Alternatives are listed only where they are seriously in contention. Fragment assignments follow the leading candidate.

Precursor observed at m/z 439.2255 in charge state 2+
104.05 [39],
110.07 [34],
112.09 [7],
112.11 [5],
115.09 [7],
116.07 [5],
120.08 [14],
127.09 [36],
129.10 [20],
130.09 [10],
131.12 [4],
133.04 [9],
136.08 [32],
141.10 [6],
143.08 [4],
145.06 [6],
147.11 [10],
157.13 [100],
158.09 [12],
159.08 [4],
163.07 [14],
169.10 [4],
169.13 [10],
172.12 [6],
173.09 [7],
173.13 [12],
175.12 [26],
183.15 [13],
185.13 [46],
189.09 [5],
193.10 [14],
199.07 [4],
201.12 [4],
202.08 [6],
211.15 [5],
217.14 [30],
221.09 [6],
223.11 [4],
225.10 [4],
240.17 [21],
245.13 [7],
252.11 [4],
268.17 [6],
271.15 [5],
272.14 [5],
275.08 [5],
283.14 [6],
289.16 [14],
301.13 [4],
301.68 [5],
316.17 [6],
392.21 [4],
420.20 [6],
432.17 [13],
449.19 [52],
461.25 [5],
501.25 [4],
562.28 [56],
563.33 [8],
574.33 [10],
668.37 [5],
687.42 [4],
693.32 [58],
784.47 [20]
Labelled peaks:
a2	157.13
y6	693.32
y5	562.28
y4	449.19
b2	185.13
imm. M	104.05
int. LM-CO	217.14
y1	175.12
y3	289.16
y4-NH3	432.17
y1-NH3	158.09
imm. C(cam)	133.04
int. LM	245.13
imm. R-NH3	112.09
b3	316.17
int. C[Carbamidomethyl]GG	275.08
y3-NH3	272.14
y4++	225.10
Candidate: ALMLC[Carbamidomethyl]GGR (99%)
PTMs: carbamidomethylation on C5; Monoisotopic mass: 876.4310 Da; Bond coverage: 5 of 7; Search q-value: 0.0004; Taxon: Equus caballus; Observed mass: 876.436 Da; Order taken from the database: A1-L2

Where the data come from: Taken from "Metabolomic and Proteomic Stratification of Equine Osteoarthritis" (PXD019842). The specimen is from Equus caballus. Sample conditions: material: synovial fluid; extract: ProteoMiner depleted. Protease used: trypsin. Data were collected on Q Exactive.